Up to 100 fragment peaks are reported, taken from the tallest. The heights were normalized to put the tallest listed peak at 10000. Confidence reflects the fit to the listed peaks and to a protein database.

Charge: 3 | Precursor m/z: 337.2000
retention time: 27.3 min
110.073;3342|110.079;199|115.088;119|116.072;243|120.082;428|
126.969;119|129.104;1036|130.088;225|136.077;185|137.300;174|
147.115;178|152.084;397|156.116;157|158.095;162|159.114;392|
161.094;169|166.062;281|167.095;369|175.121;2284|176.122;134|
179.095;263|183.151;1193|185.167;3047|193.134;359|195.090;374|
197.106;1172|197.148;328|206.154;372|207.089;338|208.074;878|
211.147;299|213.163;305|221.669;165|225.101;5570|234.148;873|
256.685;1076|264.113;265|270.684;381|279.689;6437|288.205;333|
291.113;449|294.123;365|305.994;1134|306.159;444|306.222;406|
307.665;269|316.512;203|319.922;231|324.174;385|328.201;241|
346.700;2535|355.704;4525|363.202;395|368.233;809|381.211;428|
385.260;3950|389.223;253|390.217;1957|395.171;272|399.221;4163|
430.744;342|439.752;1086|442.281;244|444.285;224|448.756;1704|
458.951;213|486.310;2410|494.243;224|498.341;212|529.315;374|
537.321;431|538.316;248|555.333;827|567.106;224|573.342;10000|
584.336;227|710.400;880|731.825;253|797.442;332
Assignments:
- 175.12: y1 +R
- 288.21: y2 +I
- 385.26: y3 +P
- 193.13: y3++
- 486.31: y4 +T
- 573.34: y5 +S
- 710.40: y6 +H
- 355.70: y6++
- 797.44: y7 +S
- 399.22: y7++
- 448.76: y8++ +V
- 213.16: b2 +LV
- 158.10: y1-NH3
- 368.23: y3-NH3
- 555.33: y5-H2O
- 346.70: y6-H2O++
- 390.22: y7-H2O++
- 439.75: y8-H2O++
- 185.17: a2
- 183.15: internal-PI-CO
- 197.11: internal-SH-CO
- 207.09: internal-SH-H2O
- 211.15: internal-PI
- 225.10: internal-SH
- 110.07: immonium H
Interpretation: LVSHSTPIR
Reliability: 0.99
Mods: none; Molecular formula: C44H76N14O13; Monoisotopic mass: 1008.5716 Da; Error: +6.5 ppm; Matched intensity: 68%; Backbone bonds with an ion: 8 of 8; Taxon: Homo sapiens; Observed mass: 1008.578 Da

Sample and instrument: In terms of species, the sample is from Homo sapiens. The peptides result from digestion with trypsin. The spectra were recorded with HCD fragmentation.